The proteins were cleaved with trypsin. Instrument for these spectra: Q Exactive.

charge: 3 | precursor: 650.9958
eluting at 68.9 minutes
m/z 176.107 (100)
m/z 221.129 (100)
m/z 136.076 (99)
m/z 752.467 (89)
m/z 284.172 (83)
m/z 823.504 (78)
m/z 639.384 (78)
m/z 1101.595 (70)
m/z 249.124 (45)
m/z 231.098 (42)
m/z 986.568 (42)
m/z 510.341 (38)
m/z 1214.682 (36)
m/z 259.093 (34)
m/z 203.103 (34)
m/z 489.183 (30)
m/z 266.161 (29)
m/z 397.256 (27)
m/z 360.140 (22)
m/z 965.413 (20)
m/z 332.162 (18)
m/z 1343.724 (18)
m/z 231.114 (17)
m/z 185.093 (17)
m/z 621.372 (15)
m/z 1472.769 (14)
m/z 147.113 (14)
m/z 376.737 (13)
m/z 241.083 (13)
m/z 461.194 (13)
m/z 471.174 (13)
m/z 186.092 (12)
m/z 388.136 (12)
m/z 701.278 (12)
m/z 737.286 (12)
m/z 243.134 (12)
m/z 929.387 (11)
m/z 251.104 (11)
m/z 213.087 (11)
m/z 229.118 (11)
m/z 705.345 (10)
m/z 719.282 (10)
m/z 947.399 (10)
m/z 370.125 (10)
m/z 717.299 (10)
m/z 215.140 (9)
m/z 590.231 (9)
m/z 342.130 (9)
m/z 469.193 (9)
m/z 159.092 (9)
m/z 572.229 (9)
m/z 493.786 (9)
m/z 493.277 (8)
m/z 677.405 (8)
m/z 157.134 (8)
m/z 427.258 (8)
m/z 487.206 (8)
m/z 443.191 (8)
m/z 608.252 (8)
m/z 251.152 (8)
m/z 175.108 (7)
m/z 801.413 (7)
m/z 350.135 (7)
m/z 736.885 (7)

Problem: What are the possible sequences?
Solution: {"FTTEEEIDYAIELIHK": 0.99}

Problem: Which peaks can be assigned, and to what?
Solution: 147.113 [y1+]; 284.172 [y2+]; 397.256 [y3+]; 510.341 [y4+]; 639.384 [y5+]; 752.467 [y6+]; 376.737 [y6++]; 823.504 [y7+]; 986.568 [y8+]; 493.786 [y8++]; 1101.595 [y9+]; 1214.682 [y10+]; 1343.724 [y11+]; 1472.769 [y12+]; 736.885 [y12++]; 801.413 [y13++]; 249.124 [b2+]; 608.252 [b5+]; 965.413 [b8+]; 266.161 [y2-H2O+]; 621.372 [y5-H2O+]; 231.114 [b2-H2O+]; 332.162 [b3-H2O+]; 947.399 [b8-H2O+]; 221.129 [a2+]; 175.108 [int TT-CO]; 185.093 [int TT-H2O]; 203.103 [int TT]; 213.087 [int TE-H2O]; 215.140 [int EI-CO]; 229.118 [int ID]; 231.098 [int TE]; 241.083 [int EE-H2O]; 243.134 [int EI]; 251.152 [int IH]; 259.093 [int EE]; 342.130 [int TEE-H2O]; 350.135 [int DYA]; 360.140 [int TEE]; 370.125 [int EEE-H2O]; 388.136 [int EEE]; 427.258 [int AIEL]; 461.194 [int TTEE]; 487.206 [int EEID]; 489.183 [int TEEE]; 493.277 [int ELIH]; 136.076 [Imm-Y]

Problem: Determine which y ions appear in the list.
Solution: y1, y2, y3, y4, y5, y6, y7, y8, y9, y10, y11, y12 and y13.

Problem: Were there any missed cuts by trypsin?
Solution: Missed cleavages: none.